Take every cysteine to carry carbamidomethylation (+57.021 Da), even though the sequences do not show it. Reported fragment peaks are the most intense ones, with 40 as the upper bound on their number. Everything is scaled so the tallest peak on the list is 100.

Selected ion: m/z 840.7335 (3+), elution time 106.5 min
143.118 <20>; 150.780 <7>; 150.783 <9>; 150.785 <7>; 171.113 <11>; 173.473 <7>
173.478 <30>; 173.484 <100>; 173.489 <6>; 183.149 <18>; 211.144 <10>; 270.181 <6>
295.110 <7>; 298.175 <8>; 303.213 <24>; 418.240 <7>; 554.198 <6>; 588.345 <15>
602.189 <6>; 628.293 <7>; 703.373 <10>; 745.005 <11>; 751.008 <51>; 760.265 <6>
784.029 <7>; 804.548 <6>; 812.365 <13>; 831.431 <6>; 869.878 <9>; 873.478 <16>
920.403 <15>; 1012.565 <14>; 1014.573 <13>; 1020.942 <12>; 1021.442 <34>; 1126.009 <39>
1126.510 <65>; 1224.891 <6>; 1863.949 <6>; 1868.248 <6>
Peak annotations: y2 +KR (303.213), y3 +D (418.240), y5 +GL (588.345), y6 +D (703.373), y8 +GL (873.478), y14++ (812.365), y15++ +N(+0.98) (869.878), y16++ +T (920.403), y18++ +SN (1020.942), y20++ +PL (1126.009), y20+++ (751.008), y21+++ +V (784.029), b2 +GL (171.113), b3 +V (270.181), a2 (143.118), internal-PLS (298.175), internal-PLSNTN(+0.98) (628.293), y20++ isotope (1126.510)
Top hit: GLVPLSNTN(+0.98)GESWCMGLDGLDKR
Reliability: secure, 98%
Could also be: nothing close
Formula: C106H170N30O37S2; Monoisotopic mass: 2519.1785 Da; Mass error: +0.1 ppm; Matched intensity: 51%; Protein match: Fructose-bisphosphate aldolase 1, chloroplastic (ALDCHL, Q42690); Observed mass: 2519.179 Da

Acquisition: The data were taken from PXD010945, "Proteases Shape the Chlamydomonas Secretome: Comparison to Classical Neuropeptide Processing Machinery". Species of origin: Chlamydomonas reinhardtii. Digestion was done with trypsin. Instrument: Orbitrap Fusion, HCD.